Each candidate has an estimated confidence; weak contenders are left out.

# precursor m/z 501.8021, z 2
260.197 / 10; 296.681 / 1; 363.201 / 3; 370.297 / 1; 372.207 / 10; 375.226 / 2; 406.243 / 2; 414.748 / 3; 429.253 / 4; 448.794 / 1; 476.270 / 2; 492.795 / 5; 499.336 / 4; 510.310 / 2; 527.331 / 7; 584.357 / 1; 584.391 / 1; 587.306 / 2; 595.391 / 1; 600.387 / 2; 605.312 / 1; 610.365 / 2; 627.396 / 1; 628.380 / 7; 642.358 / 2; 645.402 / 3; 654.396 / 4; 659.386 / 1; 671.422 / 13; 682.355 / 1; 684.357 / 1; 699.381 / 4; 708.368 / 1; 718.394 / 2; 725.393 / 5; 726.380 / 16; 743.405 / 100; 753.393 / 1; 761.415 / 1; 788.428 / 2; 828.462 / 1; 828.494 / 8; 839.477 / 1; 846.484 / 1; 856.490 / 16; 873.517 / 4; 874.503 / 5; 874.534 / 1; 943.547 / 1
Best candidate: RKLETDLK
Reliability: low, 50%
Also possible: RKIETDLK (low, 50%)
Observed mass: 1001.590 Da
Marked peaks under the best match: {"y2": 260.197, "b6-H2O²⁺": 363.201, "a3": 370.297, "b6²⁺": 372.207, "y3": 375.226, "y7-H2O²⁺": 414.748, "y4": 476.270, "prec-H2O²⁺": 492.795, "a4": 499.336, "b4-NH3": 510.310, "b4": 527.331, "y5-H2O": 587.306, "a5": 600.387, "y5": 605.312, "b5-H2O": 610.365, "b5": 628.380, "y6": 718.394, "b6-H2O": 725.393, "b6-NH3": 726.380, "b6": 743.405, "y7-H2O": 828.494, "b7-NH3": 839.477, "y7": 846.484, "b7": 856.490}

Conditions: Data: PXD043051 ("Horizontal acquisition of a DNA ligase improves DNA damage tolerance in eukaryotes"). Biological source: Adineta vaga. Experimental condition: material: whole animal soluble protein extract. Digestion was done with trypsin. Data were collected on timsTOF Pro.